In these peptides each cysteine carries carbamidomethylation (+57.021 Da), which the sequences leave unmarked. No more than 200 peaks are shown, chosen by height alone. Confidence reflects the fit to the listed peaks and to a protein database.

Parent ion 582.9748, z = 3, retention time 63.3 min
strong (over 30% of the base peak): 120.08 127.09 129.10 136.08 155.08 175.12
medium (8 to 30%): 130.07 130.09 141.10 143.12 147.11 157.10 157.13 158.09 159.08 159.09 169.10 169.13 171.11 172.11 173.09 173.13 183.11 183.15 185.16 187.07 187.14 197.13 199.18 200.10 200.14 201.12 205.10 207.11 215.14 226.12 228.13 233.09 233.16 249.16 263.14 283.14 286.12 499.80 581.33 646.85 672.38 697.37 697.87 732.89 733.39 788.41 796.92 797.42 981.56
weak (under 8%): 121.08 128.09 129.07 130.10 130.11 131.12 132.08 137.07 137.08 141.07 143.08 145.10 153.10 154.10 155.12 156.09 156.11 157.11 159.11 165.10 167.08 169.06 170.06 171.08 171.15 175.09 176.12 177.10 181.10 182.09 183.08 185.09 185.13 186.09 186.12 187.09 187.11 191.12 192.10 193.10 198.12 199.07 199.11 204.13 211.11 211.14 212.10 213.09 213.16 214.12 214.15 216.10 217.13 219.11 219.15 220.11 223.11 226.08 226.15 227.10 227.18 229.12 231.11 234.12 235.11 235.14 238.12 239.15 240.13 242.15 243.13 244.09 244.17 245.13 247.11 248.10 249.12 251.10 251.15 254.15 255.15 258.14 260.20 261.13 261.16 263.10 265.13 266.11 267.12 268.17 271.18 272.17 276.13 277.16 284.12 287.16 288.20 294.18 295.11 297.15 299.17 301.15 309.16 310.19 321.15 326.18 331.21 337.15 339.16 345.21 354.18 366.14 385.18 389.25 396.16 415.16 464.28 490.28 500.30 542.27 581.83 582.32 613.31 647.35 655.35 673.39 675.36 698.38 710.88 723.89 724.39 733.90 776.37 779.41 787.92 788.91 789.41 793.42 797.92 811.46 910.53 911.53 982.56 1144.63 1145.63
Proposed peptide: GPQATMYAVRPWTIR
P(correct): 99%
Close rivals: n/a
Formula: C79H123N23O20S; Monoisotopic mass: 1745.9035 Da; Protein: Methylmalonyl-CoA mutase (ACCUM_4111, A0A5S4EMK9); Protein positions: 71-85; Residues the ladder does not order: G1-P2, V9-R10, P11-W12
Peak assignments: 127.09 (a2+); 128.09 (a2+ isotope); 136.08 (Y immonium); 137.07 (b2-H2O+); 137.08 (Y immonium isotope); 143.12 (int AV-CO); 145.10 (int AT-CO); 155.08 (b2+); 156.09 (b2+ isotope); 157.11 (y1-H2O+); 158.09 (y1-NH3+); 159.09 (W immonium); 171.11 (int AV); 172.11 (int QA-CO); 173.09 (int AT); 175.12 (y1+); 176.12 (y1+ isotope); 186.12 (y3-H2O++); 187.14 (int TI-CO); 197.13 (int TI-H2O); 198.12 (int PQ-CO); 200.10 (int QA); 205.10 (int TM-CO); 215.14 (int TI); 226.12 (int PQ); 233.09 (int TM); 255.15 (a3+); 265.13 (b3-H2O+); 266.11 (b3-NH3+); 267.12 (int MY-CO); 271.18 (y2-NH3+); 283.14 (b3+); 288.20 (y2+); 295.11 (int MY); 297.15 (int PQA); 301.15 (int QAT); 326.18 (a4+); 337.15 (b4-NH3+); 354.18 (b4+); 389.25 (y3+); 396.16 (int TMY); 464.28 (y7++); 499.80 (y8++); 500.30 (y8++ isotope); 581.33 (y9++); 581.83 (y9++ isotope); 646.85 (y10++); 647.35 (y10++ isotope); 655.35 (y5-NH3+); 672.38 (y5+); 673.39 (y5+ isotope); 697.37 (y11++); 697.87 (y11++ isotope); 698.38 (y11++ 2nd isotope); 723.89 (y12-H2O++); 724.39 (y12-H2O++ isotope); 732.89 (y12++); 733.39 (y12++ isotope); 733.90 (y12++ 2nd isotope); 787.92 (y13-H2O++); 788.41 (y13-NH3++); 788.91 (y13-NH3++ isotope); 789.41 (y13-NH3++ 2nd isotope); 796.92 (y13++); 797.42 (y13++ isotope); 797.92 (y13++ 2nd isotope); 811.46 (y6-NH3+); 910.53 (y7-NH3+); 911.53 (y7-NH3+ isotope); 981.56 (y8-NH3+); 982.56 (y8-NH3+ isotope); 1144.63 (y9-NH3+); 1145.63 (y9-NH3+ isotope)

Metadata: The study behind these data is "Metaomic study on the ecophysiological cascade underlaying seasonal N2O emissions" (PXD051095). Sample details: organism: wastewater treatment plant microbial community; extract: total protein, tryptic peptides. Protein cleavage by trypsin. Fragmentation: HCD; instrument: Q Exactive Plus.